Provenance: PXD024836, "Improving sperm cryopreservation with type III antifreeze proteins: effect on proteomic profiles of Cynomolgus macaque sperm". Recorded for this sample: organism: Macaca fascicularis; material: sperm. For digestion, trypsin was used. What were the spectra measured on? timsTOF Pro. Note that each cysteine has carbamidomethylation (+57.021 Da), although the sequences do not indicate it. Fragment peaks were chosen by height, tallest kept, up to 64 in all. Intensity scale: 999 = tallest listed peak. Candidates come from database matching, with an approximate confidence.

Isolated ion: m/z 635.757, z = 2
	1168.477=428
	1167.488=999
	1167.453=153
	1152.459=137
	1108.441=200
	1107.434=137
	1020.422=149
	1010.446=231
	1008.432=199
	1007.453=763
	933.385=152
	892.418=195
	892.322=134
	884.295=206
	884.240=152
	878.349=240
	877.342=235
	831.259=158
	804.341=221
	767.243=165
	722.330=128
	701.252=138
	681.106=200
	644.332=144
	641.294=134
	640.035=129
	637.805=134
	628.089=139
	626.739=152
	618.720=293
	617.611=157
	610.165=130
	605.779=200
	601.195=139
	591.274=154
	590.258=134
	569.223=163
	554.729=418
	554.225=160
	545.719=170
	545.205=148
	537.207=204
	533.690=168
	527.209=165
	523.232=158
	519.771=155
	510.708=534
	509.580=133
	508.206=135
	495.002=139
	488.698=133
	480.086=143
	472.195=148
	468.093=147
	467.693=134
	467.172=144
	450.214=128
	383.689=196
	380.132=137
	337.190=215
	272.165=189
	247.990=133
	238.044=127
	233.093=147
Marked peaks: {"y6": 804.341, "y7": 933.385, "y8": 1020.422, "y8++": 510.708, "y9": 1107.434, "y9++": 554.225, "b4": 467.172, "b7": 877.342, "y9-NH3++": 545.719, "b2-H2O": 233.093, "b7 13C": 878.349}
Proposed peptides:
1) YSSECHLCSK [99%]
Mods: only the fixed ones; Calculated monoisotopic mass: 1269.5118 Da; Bond coverage: 5 of 9; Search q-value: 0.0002; Neutral mass: 1269.499 Da; Order not shown by the fragments: C5-L7, C8-K10